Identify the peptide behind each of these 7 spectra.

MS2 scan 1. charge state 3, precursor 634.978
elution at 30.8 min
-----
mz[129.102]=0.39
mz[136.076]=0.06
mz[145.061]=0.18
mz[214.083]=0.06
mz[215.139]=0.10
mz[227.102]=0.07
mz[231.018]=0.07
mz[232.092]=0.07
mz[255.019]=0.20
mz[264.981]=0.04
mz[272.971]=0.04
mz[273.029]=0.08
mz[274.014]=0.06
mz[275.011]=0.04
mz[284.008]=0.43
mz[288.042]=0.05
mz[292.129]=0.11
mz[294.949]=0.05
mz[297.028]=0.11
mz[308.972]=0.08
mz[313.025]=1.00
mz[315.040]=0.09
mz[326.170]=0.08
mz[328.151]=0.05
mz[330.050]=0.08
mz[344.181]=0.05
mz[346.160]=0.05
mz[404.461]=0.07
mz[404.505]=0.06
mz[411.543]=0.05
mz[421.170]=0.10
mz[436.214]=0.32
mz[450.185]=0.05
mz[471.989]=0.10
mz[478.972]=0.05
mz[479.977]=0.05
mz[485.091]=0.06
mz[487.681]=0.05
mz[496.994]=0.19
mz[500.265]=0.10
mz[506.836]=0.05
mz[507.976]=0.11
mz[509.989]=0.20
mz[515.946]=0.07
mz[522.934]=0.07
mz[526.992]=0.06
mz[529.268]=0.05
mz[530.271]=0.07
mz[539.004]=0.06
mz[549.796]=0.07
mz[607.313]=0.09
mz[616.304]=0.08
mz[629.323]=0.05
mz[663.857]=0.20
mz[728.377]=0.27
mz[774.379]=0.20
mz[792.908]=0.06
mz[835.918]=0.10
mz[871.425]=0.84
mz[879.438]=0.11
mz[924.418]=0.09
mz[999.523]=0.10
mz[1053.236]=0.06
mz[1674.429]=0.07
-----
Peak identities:
mz,ion
529.27,y4
616.30,y5 +S
774.38,y7 +SA
871.43,y8 +P
436.21,y8^2
999.52,y9 +K
500.27,y9^2
549.80,y10^2 +V
607.31,y11^2 +D
663.86,y12^2 +L
728.38,y13^2 +E
835.92,y15^2 +SQ
879.44,y16^2 +S
145.06,b2 +SG
232.09,b3 +S
214.08,b3-18
530.27,y4+i
First choice: SGSSQELDVKPSASPQER via the M+1 peak
Reliability: fairly high, 90%
Molecular formula: C77H128N24O32
Bonds covered: 11 of 17
From protein: Serine/arginine repetitive matrix protein 2 (SRRM2, Q9UQ35)
Residues: 1539-1556
Order not fixed by the main ion series: S1-G2, S4-Q5, S12-A13, P15-R18

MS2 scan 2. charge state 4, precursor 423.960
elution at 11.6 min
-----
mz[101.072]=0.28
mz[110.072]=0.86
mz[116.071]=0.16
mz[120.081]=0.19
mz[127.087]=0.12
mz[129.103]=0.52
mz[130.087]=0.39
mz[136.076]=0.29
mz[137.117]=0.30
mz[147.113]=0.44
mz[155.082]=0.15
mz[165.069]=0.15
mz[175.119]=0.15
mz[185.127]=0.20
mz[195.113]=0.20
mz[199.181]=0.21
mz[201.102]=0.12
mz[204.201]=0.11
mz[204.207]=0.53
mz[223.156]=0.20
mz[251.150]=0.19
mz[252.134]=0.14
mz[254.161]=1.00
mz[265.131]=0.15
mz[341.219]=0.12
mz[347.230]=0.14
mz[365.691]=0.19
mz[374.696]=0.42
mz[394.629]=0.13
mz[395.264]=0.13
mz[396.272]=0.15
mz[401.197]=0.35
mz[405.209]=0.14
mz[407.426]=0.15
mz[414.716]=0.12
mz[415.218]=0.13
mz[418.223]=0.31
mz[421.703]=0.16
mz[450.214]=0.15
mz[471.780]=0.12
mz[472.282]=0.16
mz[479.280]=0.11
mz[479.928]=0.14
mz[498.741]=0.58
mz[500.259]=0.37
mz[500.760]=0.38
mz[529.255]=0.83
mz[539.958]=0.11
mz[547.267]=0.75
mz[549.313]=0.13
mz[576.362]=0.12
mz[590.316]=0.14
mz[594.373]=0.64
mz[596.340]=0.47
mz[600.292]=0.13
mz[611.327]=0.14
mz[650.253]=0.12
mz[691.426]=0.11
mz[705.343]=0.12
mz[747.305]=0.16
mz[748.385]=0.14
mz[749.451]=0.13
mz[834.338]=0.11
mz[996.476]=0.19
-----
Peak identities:
mz,ion
147.11,y1 +K
347.23,y3 +SL
590.32,y5 +QD
705.34,y6 +D
421.70,y7^2 +H
450.21,y8^2 +G
996.48,y9 +P
498.74,y9^2
547.27,y10^2 +P
254.16,b2 +RP
401.20,b3 +M(+15.99)
201.10,b3^2
529.26,b4 +Q
265.13,b4^2
600.29,b5 +A
129.10,y1-18
130.09,y1-17
252.13,int(PPG)
650.25,int(PGHDQD)
101.07,Imm-Q
110.07,Imm-H
First choice: RPM(+15.99)QAPPGHDQDSLK
Reliability: high, 99%
Molecular formula: C70H113N23O24S
Bonds covered: 11 of 14
From protein: Golgi-associated PDZ and coiled-coil motif-containing protein (GOPC, Q9HD26)
Residues: 264-278
Order not fixed by the main ion series: R1-P2, Q11-D12, S13-L14
Probably co-isolated: HGRKPGDPPGPPRPPK (4+, m/z 423.24): y3 341.22, y5 594.37, y6 691.43, b7 748.39

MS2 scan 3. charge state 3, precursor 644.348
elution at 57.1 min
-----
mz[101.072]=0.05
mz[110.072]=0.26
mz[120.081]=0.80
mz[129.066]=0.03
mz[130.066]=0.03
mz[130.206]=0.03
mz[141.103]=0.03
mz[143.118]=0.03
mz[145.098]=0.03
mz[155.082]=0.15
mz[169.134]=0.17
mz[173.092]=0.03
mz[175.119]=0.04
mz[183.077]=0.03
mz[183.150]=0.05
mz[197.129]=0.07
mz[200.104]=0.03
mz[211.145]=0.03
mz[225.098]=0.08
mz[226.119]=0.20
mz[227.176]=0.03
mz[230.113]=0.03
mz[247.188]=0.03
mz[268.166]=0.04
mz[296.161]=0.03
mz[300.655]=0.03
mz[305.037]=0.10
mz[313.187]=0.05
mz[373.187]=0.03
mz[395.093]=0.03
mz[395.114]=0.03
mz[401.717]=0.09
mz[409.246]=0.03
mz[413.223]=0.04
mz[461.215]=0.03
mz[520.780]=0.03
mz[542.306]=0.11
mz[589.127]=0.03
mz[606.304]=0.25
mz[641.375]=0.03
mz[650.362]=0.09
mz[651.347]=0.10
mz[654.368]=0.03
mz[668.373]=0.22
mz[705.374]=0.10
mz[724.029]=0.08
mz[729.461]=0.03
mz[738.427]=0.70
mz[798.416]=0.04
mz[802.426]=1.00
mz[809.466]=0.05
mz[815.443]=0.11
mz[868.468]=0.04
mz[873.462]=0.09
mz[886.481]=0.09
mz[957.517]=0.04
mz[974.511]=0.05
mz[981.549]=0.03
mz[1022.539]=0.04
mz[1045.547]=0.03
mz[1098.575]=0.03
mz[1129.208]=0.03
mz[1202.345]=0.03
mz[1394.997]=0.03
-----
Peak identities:
mz,ion
175.12,y1 +R
606.30,y5
705.37,y6 +V
802.43,y7 +P
401.72,y7^2
873.46,y8 +A
974.51,y9 +T
1045.55,y10 +A
200.10,b2 +QA
313.19,b3 +I
668.37,b6 +LNQ
815.44,b7 +F
886.48,b8 +A
957.52,b9 +A
542.31,y5-64
641.38,y6-64
738.43,y7-64
809.47,y8-64
981.55,y10-64
1098.58,y11-18
183.08,b2-17
296.16,b3-17
409.25,b4-17
650.36,b6-18
651.35,b6-17
798.42,b7-17
868.47,b8-18
101.07,a1
145.10,int(AT-28)
155.08,int(AT-18)
169.13,int(PV-28)
173.09,int(AT)
197.13,int(PV)
227.18,int(IL)
268.17,int(APV)
461.22,int(NQFA)
120.08,Imm-F
First choice: QAILNQFAATAPVGINM(+15.99)R
Reliability: high, 99%
Molecular formula: C84H139N25O25S
Bonds covered: 11 of 17
From protein: Nuclear receptor coactivator 1 (NCOA1, Q15788)
Residues: 1074-1091
Order not fixed by the main ion series: Q1-A2, L4-Q6, G14-M17

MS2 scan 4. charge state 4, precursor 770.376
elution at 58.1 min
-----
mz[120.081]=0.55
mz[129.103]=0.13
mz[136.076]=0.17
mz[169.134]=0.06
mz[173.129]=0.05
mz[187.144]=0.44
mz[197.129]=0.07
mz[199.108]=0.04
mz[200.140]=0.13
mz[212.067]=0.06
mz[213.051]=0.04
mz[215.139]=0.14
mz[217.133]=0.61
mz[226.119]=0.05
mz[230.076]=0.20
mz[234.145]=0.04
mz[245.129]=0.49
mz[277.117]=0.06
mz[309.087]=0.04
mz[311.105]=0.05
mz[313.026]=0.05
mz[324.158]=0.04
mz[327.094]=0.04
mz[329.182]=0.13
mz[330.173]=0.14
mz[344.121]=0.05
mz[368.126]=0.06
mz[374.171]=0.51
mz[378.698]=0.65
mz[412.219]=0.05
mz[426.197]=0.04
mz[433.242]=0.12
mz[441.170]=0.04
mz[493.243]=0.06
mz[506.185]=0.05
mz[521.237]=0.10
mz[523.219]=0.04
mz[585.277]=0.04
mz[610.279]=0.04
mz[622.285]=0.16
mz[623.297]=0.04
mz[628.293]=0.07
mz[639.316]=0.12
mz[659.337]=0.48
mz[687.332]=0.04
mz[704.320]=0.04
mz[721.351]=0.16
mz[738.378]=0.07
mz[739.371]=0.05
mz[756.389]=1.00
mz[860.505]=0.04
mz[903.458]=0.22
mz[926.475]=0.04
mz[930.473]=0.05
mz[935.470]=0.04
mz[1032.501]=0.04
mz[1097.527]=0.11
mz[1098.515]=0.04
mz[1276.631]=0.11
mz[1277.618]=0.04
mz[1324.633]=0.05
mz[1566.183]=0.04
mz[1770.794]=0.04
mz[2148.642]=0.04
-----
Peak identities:
mz,ion
234.15,y2 +SK
433.24,y4 +AQ
659.34,y6 +PE
330.17,y6^2
756.39,y7 +P
378.70,y7^2
903.46,y8 +F
1032.50,y9 +E
1276.63,y11 +PF
230.08,b2 +DN
344.12,b3 +N
441.17,b4 +P
639.32,b6 +VV
738.38,b7 +V
129.10,y1-18
212.07,b2-18
213.05,b2-17
327.09,b3-17
523.22,b5-17
622.29,b6-17
721.35,b7-17
169.13,int(PV-28)
197.13,int(PV)
217.13,int(PF-28)
245.13,int(PF)
277.12,int(FE)
311.11,int(M(+15.99)Y)
324.16,int(PPE)
368.13,int(M(+15.99)YG)
374.17,int(PFE)
426.20,int(PEAQ)
521.24,int(PFEF)
610.28,int(PPEAQS)
120.08,Imm-F
136.08,Imm-Y
First choice: DNNPVVVLENELM(+15.99)YGVPFEFPPEAQSK
Reliability: fairly high, 90%
Molecular formula: C139H208N32O45S
Bonds covered: 12 of 26
From protein: Pyruvate dehydrogenase E1 component subunit beta, mitochondrial (PDHB, P11177)
Residues: 193-219
Order not fixed by the main ion series: D1-N2, L8-V16, P17-F18, P22-E23, A24-Q25, S26-K27

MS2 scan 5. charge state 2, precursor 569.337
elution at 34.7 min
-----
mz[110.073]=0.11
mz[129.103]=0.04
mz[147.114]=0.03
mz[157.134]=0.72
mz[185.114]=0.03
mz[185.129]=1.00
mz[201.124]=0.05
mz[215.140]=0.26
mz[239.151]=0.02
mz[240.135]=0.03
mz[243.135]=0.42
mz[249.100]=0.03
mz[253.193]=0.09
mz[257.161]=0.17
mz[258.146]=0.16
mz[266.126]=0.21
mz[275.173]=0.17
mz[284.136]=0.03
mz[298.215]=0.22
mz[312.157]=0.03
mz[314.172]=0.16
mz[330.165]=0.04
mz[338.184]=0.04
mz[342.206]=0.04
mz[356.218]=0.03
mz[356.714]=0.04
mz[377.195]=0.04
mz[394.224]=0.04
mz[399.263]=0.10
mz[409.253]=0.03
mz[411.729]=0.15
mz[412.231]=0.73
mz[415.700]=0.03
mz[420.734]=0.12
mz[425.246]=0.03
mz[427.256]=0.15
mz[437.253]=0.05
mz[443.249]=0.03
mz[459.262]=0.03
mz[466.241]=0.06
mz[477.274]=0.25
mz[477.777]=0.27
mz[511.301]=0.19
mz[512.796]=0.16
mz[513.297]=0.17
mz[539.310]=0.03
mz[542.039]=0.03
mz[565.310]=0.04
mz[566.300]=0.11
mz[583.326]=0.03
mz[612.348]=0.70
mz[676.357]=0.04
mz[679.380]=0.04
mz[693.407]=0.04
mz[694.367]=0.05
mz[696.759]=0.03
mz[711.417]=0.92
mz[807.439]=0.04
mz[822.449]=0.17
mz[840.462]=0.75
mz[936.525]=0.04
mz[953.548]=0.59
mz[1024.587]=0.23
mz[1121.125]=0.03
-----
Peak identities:
mz,ion
147.11,y1 +K
275.17,y2 +Q
412.23,y3 +H
511.30,y4 +V
612.35,y5 +T
711.42,y6 +V
840.46,y7 +E
420.73,y7^2
953.55,y8 +L
477.27,y8^2
1024.59,y9 +A
512.80,y9^2
185.13,b2 +LA
298.22,b3 +L
427.26,b4 +E
129.10,y1-18
257.16,y2-18
258.15,y2-17
394.22,y3-18
693.41,y6-18
822.45,y7-18
411.73,y7-18^2
936.53,y8-17
157.13,a2
399.26,a4
201.12,int(VT)
215.14,int(LE-28)
243.14,int(LE)
266.13,int(HQ)
312.16,int(EVT-18)
314.17,int(ALE)
330.17,int(EVT)
338.18,int(TVH)
342.21,int(LEV)
437.25,int(VTVH)
443.25,int(LEVT)
466.24,int(TVHQ)
110.07,Imm-H
477.78,y8^2+i
513.30,y9^2+i
First choice: LALEVTVHQK
Reliability: high, 99%
Molecular formula: C51H88N14O15
Bonds covered: 9 of 9
From protein: Signal-regulatory protein gamma (SIRPG, Q9P1W8)
Residues: 343-352
Order not fixed by the main ion series: none

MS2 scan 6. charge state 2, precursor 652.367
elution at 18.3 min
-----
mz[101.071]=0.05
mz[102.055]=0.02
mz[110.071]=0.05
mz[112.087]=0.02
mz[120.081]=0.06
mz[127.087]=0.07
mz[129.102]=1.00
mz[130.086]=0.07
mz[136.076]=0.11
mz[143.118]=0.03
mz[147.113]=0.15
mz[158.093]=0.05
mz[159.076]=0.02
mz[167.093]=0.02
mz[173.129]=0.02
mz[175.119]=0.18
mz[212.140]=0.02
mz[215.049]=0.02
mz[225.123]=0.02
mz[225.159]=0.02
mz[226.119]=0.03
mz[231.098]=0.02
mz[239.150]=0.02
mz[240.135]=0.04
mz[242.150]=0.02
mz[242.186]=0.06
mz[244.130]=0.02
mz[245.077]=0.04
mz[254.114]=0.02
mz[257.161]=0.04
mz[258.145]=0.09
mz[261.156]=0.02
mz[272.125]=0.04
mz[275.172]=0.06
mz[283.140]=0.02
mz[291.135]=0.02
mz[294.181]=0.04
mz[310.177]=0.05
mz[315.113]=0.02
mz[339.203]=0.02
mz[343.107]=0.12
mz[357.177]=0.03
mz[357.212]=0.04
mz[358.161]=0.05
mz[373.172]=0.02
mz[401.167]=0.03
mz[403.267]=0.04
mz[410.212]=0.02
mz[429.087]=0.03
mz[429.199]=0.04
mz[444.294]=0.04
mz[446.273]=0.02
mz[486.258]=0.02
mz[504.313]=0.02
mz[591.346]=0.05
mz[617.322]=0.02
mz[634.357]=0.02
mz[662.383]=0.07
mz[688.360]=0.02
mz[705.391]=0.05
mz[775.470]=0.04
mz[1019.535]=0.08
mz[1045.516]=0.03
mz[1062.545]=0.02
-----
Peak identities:
mz,ion
147.11,y1 +K
275.17,y2 +Q
403.27,y3 +K
504.31,y4 +T
591.35,y5 +S
662.38,y6 +A
775.47,y7 +L
1019.54,y9 +DE
130.09,y1-17
257.16,y2-18
258.15,y2-17
129.10,a1
159.08,int(AS)
244.13,int(KD)
245.08,int(DE)
358.16,int(DEL)
373.17,int(KDE)
429.20,int(DELA)
486.26,int(KDEL)
101.07,Imm-Q
102.06,Imm-E
First choice: (+43.01)-LKDELASTKQK
Reliability: fairly high, 85%
Other candidates: LKDELASTK(+43.01)QK (very low, 10%)
Molecular formula: C55H98N16O20
Bonds covered: 8 of 10
From protein: B-cell receptor-associated protein 31 (BCAP31, P51572)
Residues: 191-201
Order not fixed by the main ion series: L1-K2, D3-E4

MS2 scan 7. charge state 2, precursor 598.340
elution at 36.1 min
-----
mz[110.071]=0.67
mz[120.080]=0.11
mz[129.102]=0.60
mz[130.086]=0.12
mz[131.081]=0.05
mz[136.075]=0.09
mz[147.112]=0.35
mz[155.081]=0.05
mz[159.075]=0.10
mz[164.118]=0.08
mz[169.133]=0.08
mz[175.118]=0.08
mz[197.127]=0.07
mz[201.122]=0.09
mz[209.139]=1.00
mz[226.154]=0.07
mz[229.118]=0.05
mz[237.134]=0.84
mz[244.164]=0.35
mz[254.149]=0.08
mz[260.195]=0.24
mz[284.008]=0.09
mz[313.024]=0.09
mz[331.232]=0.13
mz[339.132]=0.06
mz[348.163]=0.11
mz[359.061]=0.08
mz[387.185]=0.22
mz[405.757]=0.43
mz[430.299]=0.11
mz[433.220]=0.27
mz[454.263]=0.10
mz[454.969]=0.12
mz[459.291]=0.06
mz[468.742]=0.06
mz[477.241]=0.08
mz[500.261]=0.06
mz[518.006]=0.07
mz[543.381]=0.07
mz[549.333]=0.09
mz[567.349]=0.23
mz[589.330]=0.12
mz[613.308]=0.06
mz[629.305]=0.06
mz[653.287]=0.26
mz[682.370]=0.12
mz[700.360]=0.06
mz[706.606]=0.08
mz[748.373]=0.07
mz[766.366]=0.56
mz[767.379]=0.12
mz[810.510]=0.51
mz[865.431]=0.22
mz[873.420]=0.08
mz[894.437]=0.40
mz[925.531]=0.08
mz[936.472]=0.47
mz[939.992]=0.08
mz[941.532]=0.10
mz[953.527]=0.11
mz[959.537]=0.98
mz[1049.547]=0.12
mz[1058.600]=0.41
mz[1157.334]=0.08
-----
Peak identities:
mz,ion
147.11,y1 +K
260.20,y2 +L
331.23,y3 +A
430.30,y4 +V
543.38,y5 +I
959.54,y9
1058.60,y10 +V
237.13,b2 +HV
653.29,b6
766.37,b7 +I
865.43,b8 +V
433.22,b8^2
936.47,b9 +A
468.74,b9^2
1049.55,b10 +L
129.10,y1-18
130.09,y1-17
941.53,y9-18
348.16,b3-18
209.14,a2
589.33,p-18^2
131.08,int(TG-28)
159.08,int(TG)
201.12,int(VE-28)
229.12,int(VE)
387.19,int(VETG)
110.07,Imm-H
First choice: HVETGEIVALK
Reliability: fairly high, 90%
Molecular formula: C53H90N14O17
Bonds covered: 7 of 10
From protein: Cyclin-dependent kinase 20 (CDK20, Q8IZL9)
Residues: 23-33
Order not fixed by the main ion series: E3-E6

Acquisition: The sample material stems from Homo sapiens. The enzyme used for digestion was trypsin. Note that fragmentation was by HCD.